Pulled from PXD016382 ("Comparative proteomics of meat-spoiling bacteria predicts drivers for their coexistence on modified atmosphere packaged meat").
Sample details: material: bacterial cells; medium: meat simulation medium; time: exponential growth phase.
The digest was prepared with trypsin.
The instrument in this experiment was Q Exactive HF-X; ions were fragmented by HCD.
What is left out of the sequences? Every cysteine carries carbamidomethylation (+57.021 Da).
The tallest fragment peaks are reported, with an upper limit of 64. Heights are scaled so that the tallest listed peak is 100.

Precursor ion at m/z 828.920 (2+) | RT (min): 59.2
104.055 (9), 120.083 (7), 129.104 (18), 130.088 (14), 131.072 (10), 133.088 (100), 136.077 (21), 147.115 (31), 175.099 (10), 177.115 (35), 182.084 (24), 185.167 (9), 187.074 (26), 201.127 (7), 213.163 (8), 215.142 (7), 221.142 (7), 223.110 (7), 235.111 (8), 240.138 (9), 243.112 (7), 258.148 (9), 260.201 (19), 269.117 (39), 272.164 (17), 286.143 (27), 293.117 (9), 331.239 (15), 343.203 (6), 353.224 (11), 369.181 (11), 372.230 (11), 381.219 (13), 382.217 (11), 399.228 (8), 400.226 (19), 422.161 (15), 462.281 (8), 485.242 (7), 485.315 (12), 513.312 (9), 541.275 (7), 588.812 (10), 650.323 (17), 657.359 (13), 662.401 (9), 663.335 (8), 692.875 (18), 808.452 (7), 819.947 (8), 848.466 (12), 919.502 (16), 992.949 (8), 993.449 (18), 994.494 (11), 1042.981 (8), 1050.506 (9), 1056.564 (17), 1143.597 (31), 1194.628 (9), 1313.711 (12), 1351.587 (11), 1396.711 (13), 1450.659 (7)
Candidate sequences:
- ADLSLYQLNQEISY | highly likely, 90%
Calculated monoisotopic mass: 1655.8043 Da; Explained intensity: 17%; From protein: ATP-dependent 6-phosphofructokinase (pfkA, A0A2R8A0G9); Species: Carnobacterium divergens; Residues whose order the peaks leave open: A1-D2, L3-Y6, Q7-I12
Labelled peaks:
182.08  y1
269.12  y2
994.49  y8
187.07  b2
663.34  b6
369.18  b4-H2O
272.16  a3
136.08  Y immonium